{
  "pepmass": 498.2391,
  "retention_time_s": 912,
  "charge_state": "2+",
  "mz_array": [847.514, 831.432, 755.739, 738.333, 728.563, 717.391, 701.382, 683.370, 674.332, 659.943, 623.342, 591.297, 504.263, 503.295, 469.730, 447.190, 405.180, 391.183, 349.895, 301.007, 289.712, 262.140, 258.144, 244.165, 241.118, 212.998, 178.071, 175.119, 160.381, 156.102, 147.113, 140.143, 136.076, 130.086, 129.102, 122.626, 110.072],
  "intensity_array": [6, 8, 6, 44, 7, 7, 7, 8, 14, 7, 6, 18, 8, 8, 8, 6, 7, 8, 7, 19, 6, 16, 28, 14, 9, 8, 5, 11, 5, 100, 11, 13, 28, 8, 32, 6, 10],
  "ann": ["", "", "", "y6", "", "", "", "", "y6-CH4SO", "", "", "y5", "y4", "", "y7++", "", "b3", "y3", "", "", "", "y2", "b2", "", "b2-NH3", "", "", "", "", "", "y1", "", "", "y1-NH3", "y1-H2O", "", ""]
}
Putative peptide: GK[Lactyl]M[Oxidation]SIEDK
Conf.: highly likely, 90%
Mods: lactylation on K2 and oxidation on M3 | Precursor error: -0.5 ppm | Intensity explained: 41% | Cleavages seen: 7 of 7 | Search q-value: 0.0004 | Precursor neutral mass: 994.464 Da | Stretches of unproven order: none

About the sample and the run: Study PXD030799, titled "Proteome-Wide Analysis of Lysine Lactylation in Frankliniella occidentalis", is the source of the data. Sample organism: Frankliniella sp. BIOUG14947-G11. Recorded for this sample: material: whole insect; extract: anti-lactyllysine immunoaffinity enrichment. The proteins underwent trypsin digestion. Fragment spectra were generated by HCD and measured on Q Exactive HF.